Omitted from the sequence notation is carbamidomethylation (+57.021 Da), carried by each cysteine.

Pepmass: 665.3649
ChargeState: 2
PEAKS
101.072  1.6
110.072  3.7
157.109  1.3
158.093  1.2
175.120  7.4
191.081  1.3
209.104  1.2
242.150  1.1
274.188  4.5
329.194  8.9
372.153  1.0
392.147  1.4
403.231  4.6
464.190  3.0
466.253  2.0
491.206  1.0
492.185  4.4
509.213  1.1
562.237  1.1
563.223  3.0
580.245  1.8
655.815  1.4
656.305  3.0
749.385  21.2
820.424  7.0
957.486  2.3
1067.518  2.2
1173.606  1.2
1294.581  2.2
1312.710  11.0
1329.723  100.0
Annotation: 175.120 (y1); 1173.606 (y12); 157.109 (y1-18); 158.093 (y1-17); 1329.723 (precursor); 101.072 (imm Q)
Top candidate: RAVIEASTQAGAR (confidence 60%)
Precursor neutral mass: 1328.715 Da

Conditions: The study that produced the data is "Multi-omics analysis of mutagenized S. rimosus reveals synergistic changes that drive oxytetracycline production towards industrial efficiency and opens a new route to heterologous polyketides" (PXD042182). Sample species: Streptomyces rimosus subsp. rimosus. Experimental condition: material: cells. The digest was prepared with trypsin. Measurements were performed with Q Exactive HF as the instrument. Processing: isotope clusters collapsed and converted to charge 1; other peaks left as measured.